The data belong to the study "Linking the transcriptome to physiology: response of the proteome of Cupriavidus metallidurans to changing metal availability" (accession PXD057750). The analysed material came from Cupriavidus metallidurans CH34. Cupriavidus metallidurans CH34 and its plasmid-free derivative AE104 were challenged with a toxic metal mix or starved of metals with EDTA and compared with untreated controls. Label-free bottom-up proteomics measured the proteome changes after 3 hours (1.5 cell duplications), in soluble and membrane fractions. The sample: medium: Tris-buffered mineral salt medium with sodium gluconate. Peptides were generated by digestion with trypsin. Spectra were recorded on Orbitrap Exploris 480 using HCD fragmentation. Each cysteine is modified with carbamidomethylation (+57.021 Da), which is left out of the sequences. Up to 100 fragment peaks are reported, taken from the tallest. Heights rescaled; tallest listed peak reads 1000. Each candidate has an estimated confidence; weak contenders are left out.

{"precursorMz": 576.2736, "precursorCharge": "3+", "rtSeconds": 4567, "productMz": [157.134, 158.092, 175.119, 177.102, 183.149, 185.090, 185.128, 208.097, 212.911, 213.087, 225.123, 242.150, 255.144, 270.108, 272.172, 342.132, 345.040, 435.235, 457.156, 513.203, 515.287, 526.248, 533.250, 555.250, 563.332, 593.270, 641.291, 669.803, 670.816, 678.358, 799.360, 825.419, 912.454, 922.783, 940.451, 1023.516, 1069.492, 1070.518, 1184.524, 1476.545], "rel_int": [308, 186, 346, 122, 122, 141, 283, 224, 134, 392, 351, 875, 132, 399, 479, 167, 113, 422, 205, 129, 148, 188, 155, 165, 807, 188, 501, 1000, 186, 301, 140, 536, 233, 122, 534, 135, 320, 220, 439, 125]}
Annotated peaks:
y1 175.12
y2 272.17
y3 435.24
y4 563.33
y5 678.36
y6 825.42
y7 940.45
y8 1069.49
y9 1184.52
y10(2+) 641.29
y11(2+) 669.80
b2 242.15
y1-17 158.09
y2-17 255.14
y8-18(2+) 526.25
b2-17 225.12
int PN[+0.9840] 213.09
int GPN[+0.9840] 270.11
int PN[+0.9840]E 342.13
int PN[+0.9840]ED 457.16
Top candidate: LQFGPN[+0.9840]EDFDKYPR
Chance of being right: 99%
Runners-up: none close
Theoretical neutral mass: 1725.7999 Da; Precursor mass error: -0.5 ppm; Matched intensity: 72%; Protein: Pantothenate synthetase (panC, Q1LJM9); Order taken from the database: L1-Q2